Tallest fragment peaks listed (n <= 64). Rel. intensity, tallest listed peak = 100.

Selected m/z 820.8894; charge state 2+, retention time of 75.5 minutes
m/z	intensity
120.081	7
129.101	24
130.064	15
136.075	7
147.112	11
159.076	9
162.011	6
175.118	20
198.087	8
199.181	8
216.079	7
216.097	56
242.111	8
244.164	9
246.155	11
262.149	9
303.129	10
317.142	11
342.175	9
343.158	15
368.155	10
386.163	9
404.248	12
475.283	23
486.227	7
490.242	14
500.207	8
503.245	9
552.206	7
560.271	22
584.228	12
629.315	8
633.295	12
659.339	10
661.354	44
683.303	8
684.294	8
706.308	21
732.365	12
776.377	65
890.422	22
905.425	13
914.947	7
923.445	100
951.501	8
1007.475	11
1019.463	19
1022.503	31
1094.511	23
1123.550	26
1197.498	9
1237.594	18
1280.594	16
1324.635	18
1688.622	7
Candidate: TNTSNTVFN[Deamidated]GEAGSLK, 99%
PTMs: deamidation on N9
Chemical formula: C68H109N19O28
Mass error: -2.9 ppm
Share of listed intensity explained: 55%
Order not shown by the fragments: T1-N2, G10-E11, G13-L15
Annotated peaks: immonium F (120.081), y1-H2O (129.101), y1 (147.112), b2-H2O (198.087), b2 (216.097), int(NTS) (303.129), b3 (317.142), b4-H2O (386.163), y4 (404.248), y5 (475.283), b5-H2O (500.207), y10-NH3++ (503.245), y7 (661.354), y8 (776.377), y9-H2O (905.425), y9 (923.445), y10 (1022.503), y11 (1123.550), y12 (1237.594), y13 (1324.635)

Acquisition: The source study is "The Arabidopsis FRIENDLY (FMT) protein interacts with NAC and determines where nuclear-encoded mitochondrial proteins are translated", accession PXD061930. Sampled organism(s): Arabidopsis thaliana. Sample conditions: material: seedlings; time: 8 days growth, 6 h biotin labelling; medium: liquid medium; extract: streptavidin-purified biotinylated proteins, on-bead trypsin digest. Proteins were cut into peptides with trypsin. Spectrometer: Q Exactive Plus.